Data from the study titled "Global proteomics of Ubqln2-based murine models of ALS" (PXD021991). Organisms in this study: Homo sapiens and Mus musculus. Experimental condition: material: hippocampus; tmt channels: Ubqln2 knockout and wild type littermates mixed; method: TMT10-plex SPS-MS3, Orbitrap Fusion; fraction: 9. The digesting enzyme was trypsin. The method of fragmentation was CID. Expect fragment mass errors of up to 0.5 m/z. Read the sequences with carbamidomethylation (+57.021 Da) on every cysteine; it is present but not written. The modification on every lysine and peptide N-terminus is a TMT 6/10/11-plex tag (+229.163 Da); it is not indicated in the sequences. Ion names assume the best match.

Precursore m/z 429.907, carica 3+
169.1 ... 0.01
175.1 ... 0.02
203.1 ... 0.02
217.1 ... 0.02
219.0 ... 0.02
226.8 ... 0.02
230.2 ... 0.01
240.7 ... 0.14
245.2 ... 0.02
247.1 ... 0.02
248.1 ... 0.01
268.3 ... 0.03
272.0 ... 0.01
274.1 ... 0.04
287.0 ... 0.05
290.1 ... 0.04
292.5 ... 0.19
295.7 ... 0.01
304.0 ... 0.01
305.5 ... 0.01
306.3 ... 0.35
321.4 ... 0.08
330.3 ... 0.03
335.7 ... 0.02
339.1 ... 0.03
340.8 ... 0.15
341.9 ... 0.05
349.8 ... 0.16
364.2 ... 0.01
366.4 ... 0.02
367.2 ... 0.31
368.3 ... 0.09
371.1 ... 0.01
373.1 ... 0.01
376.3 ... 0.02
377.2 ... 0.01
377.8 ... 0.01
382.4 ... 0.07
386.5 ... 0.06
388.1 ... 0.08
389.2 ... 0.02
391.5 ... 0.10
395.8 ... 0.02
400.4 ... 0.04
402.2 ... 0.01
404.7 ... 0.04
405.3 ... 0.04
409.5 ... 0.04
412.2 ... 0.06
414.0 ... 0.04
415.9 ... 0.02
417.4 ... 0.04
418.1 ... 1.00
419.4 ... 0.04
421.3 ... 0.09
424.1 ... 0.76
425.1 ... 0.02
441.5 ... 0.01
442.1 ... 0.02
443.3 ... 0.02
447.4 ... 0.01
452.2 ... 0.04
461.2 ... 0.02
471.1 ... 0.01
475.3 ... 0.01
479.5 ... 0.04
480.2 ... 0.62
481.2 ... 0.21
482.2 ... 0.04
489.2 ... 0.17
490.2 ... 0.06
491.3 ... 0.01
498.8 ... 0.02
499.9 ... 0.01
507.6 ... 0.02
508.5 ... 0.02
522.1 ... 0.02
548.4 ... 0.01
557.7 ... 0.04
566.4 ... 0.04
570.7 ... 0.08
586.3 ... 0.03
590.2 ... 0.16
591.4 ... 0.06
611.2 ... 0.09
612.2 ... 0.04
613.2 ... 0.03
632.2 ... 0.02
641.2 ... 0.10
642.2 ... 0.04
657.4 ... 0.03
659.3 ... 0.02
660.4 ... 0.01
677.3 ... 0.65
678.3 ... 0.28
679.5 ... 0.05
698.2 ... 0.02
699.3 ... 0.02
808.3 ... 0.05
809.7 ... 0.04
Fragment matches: 175.1 y1, 274.1 y2, 388.1 y3, 489.2 y4, 590.2 y5, 677.3 y6, 808.3 y7, 404.7 y7^2, 461.2 y8^2, 367.2 b1, 480.2 b2, 240.7 b2^2, 611.2 b3, 306.3 b3^2, 349.8 b4^2, 340.8 b4-18^2, 424.1 parent-18^3, 368.3 b1+i, 389.2 y3+i, 481.2 b2+i, 490.2 y4+i, 612.2 b3+i, 678.3 y6+i
Proposed sequence: HIMSTTNVR
ID confidence: 0.99
Formula: C51[13C]4H95N16[15N]O16S; Monoisotopic mass: 1286.6968 Da; Bond coverage: 8 of 8; Source protein: Vesicular glutamate transporter 1 (Slc17a7, Q3TXX4); Taxon: Mus musculus; Order not fixed by the main ion series: none